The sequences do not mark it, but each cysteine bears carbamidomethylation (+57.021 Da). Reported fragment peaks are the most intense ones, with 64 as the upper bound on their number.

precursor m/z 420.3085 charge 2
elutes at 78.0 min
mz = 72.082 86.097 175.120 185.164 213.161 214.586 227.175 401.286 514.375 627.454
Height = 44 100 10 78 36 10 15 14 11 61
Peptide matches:
1. LVLLLLR (prob. 0.65)
2. LVLLIIR (prob. 0.30)
Mass alone cannot separate the I and L versions.
Neutral mass: 838.602 Da
Fragment annotation, assuming the first:
| m/z | ion |
|---|---|
| 72.082 | Imm-V |
| 86.097 | Imm-L/I |
| 175.120 | y1 |
| 185.164 | a2 |
| 213.161 | b2 |
| 227.175 | LL internal |
| 401.286 | y3 |
| 514.375 | y4 |
| 627.454 | y5 |

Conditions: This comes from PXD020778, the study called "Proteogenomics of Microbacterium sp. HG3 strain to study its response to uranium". This sample is of Microbacterium sp. origin. Conditions of this sample: strain: HG3. Peptides were produced with trypsin as the protease. Data acquired on Q Exactive HF.